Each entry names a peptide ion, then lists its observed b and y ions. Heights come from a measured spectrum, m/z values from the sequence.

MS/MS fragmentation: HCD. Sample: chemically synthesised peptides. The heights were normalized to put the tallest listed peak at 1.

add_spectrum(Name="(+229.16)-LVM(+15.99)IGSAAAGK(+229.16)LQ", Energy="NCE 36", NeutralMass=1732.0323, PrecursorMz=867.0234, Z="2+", peakList=[(147.076,0.053,"y1+"),(343.254,1.000,"b1+"),(442.323,0.825,"b2+"),(589.358,0.281,"b3+"),(617.418,0.088,"y3+"),(674.440,0.351,"y4+"),(702.442,0.088,"b4+"),(737.447,0.211,"b11++"),(745.477,0.298,"y5+"),(759.464,0.053,"b5+"),(793.989,0.123,"b12++"),(816.514,0.246,"y6+"),(846.496,0.053,"b6+"),(887.551,0.175,"y7+"),(917.533,0.053,"b7+"),(974.583,0.140,"y8+"),(988.570,0.070,"b8+"),(1031.605,0.491,"y9+"),(1059.607,0.035,"b9+"),(1116.628,0.018,"b10+"),(1144.689,0.193,"y10+"),(1291.724,0.035,"y11+"),(1390.793,0.053,"y12+")])

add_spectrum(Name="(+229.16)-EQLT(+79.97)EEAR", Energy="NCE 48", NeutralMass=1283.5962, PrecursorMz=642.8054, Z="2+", peakList=[(175.119,0.940,"y1+"),(246.156,1.000,"y2+"),(359.213,0.600,"b1+"),(375.199,0.230,"y3+"),(487.271,0.640,"b2+"),(504.241,0.080,"y4+"),(600.355,0.140,"b3+")])

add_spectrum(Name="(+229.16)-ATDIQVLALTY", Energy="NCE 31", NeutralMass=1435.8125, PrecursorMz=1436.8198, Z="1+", peakList=[(301.207,0.050,"b1+"),(402.255,0.040,"b2+"),(517.282,0.560,"b3+"),(630.366,0.310,"b4+"),(758.425,1.000,"b5+"),(857.493,0.860,"b6+"),(970.577,0.770,"b7+"),(1041.614,0.740,"b8+"),(1154.698,0.230,"b9+"),(1255.746,0.070,"b10+")])

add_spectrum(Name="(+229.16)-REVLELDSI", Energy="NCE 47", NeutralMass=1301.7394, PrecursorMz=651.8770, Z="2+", peakList=[(132.102,0.550,"y1+"),(219.134,0.400,"y2+"),(364.237,0.360,"b4++"),(386.271,0.300,"b1+"),(428.758,1.000,"b5++"),(485.300,0.130,"b6++"),(515.314,0.250,"b2+"),(542.814,0.330,"b7++"),(614.382,0.260,"b3+"),(727.466,0.230,"b4+"),(856.509,0.390,"b5+"),(969.593,0.040,"b6+"),(1084.620,0.100,"b7+")])

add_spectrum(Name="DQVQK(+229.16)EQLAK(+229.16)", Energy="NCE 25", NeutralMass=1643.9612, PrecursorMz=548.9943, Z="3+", peakList=[(244.093,0.804,"b2+"),(343.161,0.268,"b3+"),(344.731,0.036,"y4++"),(376.276,0.357,"y1+"),(414.742,0.250,"b5++"),(447.313,1.000,"y2+"),(471.220,0.036,"b4+"),(479.264,0.214,"b6++"),(543.293,0.411,"b7++"),(560.397,0.768,"y3+"),(587.882,0.447,"y6++"),(599.835,0.322,"b8++"),(651.911,0.679,"y7++"),(688.456,0.286,"y4+"),(701.445,0.447,"y8++"),(817.498,0.232,"y5+"),(828.478,0.071,"b5+"),(957.520,0.071,"b6+")])